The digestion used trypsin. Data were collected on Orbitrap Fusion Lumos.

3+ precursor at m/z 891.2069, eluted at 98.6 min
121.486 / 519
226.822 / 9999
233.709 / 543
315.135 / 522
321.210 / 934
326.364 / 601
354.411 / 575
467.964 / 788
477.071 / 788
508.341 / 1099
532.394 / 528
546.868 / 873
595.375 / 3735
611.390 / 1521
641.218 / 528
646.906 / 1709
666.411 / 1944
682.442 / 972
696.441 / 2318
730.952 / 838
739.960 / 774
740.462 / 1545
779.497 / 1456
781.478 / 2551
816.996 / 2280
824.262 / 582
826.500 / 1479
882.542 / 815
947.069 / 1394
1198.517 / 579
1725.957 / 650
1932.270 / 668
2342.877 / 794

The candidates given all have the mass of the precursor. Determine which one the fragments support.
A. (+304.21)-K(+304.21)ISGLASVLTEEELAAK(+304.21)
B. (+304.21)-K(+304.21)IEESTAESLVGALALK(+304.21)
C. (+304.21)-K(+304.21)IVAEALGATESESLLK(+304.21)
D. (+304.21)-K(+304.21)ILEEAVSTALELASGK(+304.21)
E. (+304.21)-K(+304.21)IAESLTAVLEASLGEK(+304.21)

(D)
Series b and y, matched ions: 0 for A, 0 for B, 0 for C, 11 for D and 1 for E.

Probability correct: 99%
Fragment assignments: y3 595.375 | b9-H2O 2+ 781.478 | b7 2+ 696.441 | b10-H2O 2+ 816.996 | y4 666.411 | b6 2+ 646.906 | b5 2+ 611.390 | y5 779.497 | b12 2+ 947.069 | y2 508.341 | b4 2+ 546.868 | b8-H2O 2+ 730.952 | b11 2+ 882.542 | b8 2+ 739.960